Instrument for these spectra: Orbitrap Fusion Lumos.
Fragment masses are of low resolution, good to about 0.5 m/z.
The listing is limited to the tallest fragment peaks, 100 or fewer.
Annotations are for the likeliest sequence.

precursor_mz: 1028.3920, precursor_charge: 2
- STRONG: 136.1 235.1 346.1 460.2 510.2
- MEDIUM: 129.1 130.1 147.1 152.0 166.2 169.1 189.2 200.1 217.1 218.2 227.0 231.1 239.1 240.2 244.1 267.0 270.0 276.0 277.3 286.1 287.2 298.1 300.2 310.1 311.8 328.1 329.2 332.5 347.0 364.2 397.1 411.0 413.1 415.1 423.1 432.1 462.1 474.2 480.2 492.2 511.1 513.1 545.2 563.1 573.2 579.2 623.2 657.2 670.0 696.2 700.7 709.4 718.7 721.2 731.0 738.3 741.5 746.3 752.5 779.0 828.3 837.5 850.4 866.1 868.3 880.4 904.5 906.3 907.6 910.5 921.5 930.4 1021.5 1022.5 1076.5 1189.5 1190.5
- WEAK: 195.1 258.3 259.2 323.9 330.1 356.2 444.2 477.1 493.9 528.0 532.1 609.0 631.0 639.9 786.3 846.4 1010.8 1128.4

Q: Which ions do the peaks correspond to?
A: 147.1 [y1 +K] | 276.0 [y2 +E] | 413.1 [y3 +H] | 510.2 [y4 +P] | 623.2 [y5 +L] | 738.3 [y6 +D] | 837.5 [y7 +V] | 444.2 [b3 +S[Phospho]FE] | 129.1 [y1-H2O] | 1021.5 [y9-H3PO4] | 217.1 [b2-H3PO4] | 346.1 [b3-H3PO4] | 460.2 [b4-H3PO4] | 573.2 [b5-H3PO4] | 906.3 [y8-H3PO4 or b15-H3PO4++] | 511.1 [y4 isotope] | 1022.5 [y9-H3PO4 isotope]

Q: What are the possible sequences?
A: S[Phospho]FENIS[Phospho]VDS[Phospho]VDLPHEK
ID confidence: very high

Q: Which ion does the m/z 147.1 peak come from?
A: The ion y1 gives the peak at m/z 147.1; it corresponds to the last residue (K), charge 1+.

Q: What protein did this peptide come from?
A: Rho GTPase-activating protein 29 (Arhgap29, Q8CGF1), residues 171 to 186.